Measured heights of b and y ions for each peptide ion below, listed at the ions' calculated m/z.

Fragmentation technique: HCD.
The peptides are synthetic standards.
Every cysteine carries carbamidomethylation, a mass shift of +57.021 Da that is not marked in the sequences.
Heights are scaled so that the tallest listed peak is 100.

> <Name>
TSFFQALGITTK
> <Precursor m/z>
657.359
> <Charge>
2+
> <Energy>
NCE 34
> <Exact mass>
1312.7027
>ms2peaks
147.113, 15 [y1]
189.087, 31 [b2]
248.160, 23 [y2]
316.703, 1 [y6^2]
336.155, 20 [b3]
349.208, 63 [y3]
416.250, 1 [y8^2]
462.292, 14 [y4]
483.224, 4 [b4]
489.785, 2 [y9^2]
519.314, 69 [y5]
611.282, 1 [b5]
632.398, 53 [y6]
682.320, 3 [b6]
703.435, 100 [y7]
795.404, 1 [b7]
831.493, 65 [y8]
852.425, 1 [b8]
978.562, 81 [y9]
1125.630, 25 [y10]
1212.662, 4 [y11]

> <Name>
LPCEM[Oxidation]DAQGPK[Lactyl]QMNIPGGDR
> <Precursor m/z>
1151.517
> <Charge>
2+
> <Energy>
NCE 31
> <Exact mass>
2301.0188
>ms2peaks
175.119, 15 [y1]
211.144, 4 [b2]
290.146, 2 [y2]
347.167, 3 [y3]
404.189, 8 [y4]
501.242, 100 [y5]
594.296, 1 [y10^2]
614.326, 7 [y6]
647.253, 1 [b5]
671.333, 1 [y12^2]
728.369, 8 [y7]
859.409, 7 [y8]
987.468, 4 [y9]
1018.397, 7 [b9]
1187.584, 1 [y10]
1284.636, 12 [y11]
1341.658, 9 [y12]
1540.754, 2 [y14]
1655.781, 1 [y15]
1801.792, 1 [b15]
1802.816, 8 [y16]

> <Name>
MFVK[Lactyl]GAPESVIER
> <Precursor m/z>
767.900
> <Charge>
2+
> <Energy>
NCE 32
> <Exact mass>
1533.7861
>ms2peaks
175.119, 72 [y1]
279.116, 57 [b2]
304.162, 4 [y2]
378.185, 10 [b3]
402.210, 1 [b7^2]
415.224, 3 [y7^2]
417.246, 3 [y3]
450.743, 1 [y8^2]
479.254, 3 [y9^2]
516.314, 1 [y4]
578.301, 3 [b4]
579.312, 8 [y10^2]
603.346, 7 [y5]
628.846, 3 [y11^2]
635.322, 1 [b5]
706.359, 3 [b6]
732.389, 1 [y6]
803.412, 1 [b7]
829.441, 69 [y7]
900.479, 20 [y8]
932.455, 1 [b8]
957.500, 100 [y9]
1157.616, 44 [y10]
1256.684, 12 [y11]
1403.753, 1 [y12]

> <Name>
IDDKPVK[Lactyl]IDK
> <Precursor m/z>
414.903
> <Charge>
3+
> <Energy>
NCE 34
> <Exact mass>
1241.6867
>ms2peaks
147.113, 25 [y1]
229.118, 9 [b2]
262.140, 23 [y2]
375.224, 11 [y3]
386.234, 9 [y6^2]
450.282, 7 [y7^2]
472.240, 1 [b4]
507.795, 2 [y8^2]
565.309, 4 [y9^2]
575.340, 31 [y4]
668.361, 1 [b6]
674.408, 14 [y5]
771.461, 100 [y6]
868.477, 2 [b7]
899.556, 2 [y7]